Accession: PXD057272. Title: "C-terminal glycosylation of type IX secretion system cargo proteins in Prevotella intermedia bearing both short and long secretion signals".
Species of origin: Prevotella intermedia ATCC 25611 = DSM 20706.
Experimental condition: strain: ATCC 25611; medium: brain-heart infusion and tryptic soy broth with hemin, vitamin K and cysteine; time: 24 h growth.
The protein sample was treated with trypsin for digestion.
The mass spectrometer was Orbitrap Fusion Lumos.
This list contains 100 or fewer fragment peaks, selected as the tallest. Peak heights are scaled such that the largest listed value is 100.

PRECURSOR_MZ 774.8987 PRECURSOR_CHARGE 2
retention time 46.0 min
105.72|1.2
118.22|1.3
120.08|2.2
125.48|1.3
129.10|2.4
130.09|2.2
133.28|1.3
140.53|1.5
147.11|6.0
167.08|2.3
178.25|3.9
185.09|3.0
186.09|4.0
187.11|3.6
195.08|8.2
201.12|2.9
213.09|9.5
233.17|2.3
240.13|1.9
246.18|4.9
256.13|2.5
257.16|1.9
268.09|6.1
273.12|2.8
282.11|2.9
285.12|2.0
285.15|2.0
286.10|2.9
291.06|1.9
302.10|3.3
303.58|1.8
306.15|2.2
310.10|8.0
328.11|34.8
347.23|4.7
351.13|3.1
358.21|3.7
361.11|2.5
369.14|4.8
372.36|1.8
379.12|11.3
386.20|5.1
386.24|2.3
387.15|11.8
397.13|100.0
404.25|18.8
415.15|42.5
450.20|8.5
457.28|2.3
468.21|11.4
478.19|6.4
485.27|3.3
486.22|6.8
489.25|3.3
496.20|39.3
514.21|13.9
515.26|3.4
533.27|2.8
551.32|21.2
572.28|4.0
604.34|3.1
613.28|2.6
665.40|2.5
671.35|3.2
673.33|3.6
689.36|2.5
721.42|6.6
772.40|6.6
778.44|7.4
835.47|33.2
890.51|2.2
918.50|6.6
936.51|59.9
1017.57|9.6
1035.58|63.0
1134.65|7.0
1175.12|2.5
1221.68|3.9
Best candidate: [Delta:H(2)C(2)]-EGDSVVTGGGIFGTVK
Estimated probability: 85%
PTMs: an acetaldehyde adduct on the N-terminus; Theoretical neutral mass: 1547.7831 Da; Share of listed intensity explained: 79%; Backbone bonds with an ion: 13 of 15; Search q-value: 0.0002; From protein: Sec translocon accessory complex subunit YajC (yajC, A0A1P8JK14); Protein positions: 56-71; Observed mass: 1547.783 Da; Residues whose order the peaks leave open: E1-G2, G10-I11
Peaks accounted for: {"120.08": "F immonium", "129.10": "y1-H2O", "130.09": "y1-NH3", "147.11": "y1", "185.09": "a2", "187.11": "internal SV", "195.08": "b2-H2O", "201.12": "internal VT", "213.09": "b2", "246.18": "y2", "273.12": "internal TGGG", "285.15": "internal GGGI", "306.15": "internal FGT", "310.10": "b3-H2O", "328.11": "b3", "347.23": "y3", "386.24": "y4-H2O", "387.15": "a4", "397.13": "b4-H2O", "404.25": "y4", "415.15": "b4", "486.22": "a5", "496.20": "b5-H2O", "514.21": "b5", "551.32": "y5", "613.28": "b6", "721.42": "y7", "778.44": "y8", "835.47": "y9", "918.50": "y10-H2O", "936.51": "y10", "1017.57": "y11-H2O", "1035.58": "y11", "1134.65": "y12", "1221.68": "y13"}